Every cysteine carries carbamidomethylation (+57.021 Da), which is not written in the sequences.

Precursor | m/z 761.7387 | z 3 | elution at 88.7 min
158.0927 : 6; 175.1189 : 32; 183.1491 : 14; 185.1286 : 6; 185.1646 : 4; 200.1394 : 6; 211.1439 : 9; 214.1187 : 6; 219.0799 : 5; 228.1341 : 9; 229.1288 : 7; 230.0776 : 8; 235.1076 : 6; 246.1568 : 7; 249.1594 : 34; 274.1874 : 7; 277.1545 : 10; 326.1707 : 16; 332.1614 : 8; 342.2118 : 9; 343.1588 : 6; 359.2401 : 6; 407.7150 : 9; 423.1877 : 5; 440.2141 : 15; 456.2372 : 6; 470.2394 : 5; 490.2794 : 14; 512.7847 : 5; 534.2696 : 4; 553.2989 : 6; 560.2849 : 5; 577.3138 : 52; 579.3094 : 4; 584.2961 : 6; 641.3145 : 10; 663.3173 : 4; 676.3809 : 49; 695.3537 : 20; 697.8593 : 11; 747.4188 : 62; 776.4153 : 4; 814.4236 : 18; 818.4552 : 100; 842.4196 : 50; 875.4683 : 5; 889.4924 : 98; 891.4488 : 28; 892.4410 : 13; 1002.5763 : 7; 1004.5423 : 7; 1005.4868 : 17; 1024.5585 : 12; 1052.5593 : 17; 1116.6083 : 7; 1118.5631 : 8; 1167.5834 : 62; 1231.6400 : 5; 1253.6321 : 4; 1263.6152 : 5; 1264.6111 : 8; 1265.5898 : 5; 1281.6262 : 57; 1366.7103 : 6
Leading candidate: FVYREFPLDNLAAAVSMLAR
ID confidence: 99%
Alternatives: none in contention
Mods: none | Monoisotopic mass: 2282.1882 Da | Order not shown by the fragments: F1-E5
Fragment matches:
ion	m/z
y8	818.4552
y9	889.4924
b9	1167.5834
y7	747.4188
b10	1281.6262
y5	577.3138
b6	842.4196
y6	676.3809
y1	175.1189
b5	695.3537
a6	814.4236
b8	1052.5593
int(PLD)	326.1707
int(PLDN)	440.2141
y4	490.2794
int(PL-CO)	183.1491
a8	1024.5585
b11^2	697.8593
b10^2	641.3145
int(PL)	211.1439
y3-NH3	342.2118
int(NL)	228.1341
int(DN)	230.0776
b10-NH3	1264.6111
int(SML)	332.1614
y10	1002.5763
y2	246.1568
y2-NH3	229.1288
int(LDN)	343.1588
int(AAA)	214.1187
y3	359.2401
y1-NH3	158.0927
int(NL-CO)	200.1394
int(PLDNL)	553.2989
b9^2	584.2961
int(LA)	185.1286
b7^2	470.2394
int(SM)	219.0799
y12	1231.6400
y5-NH3	560.2849
b10-H2O	1263.6152
a10	1253.6321

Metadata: The sample is from Hyphomicrobium sp. MC8b. The sample: strain: MC8b; material: cells; medium: mineral minimal medium; time: exponential phase; genome: PRJEB40967. Protease for the digest: trypsin. Mass spectrometer used: Q Exactive HF.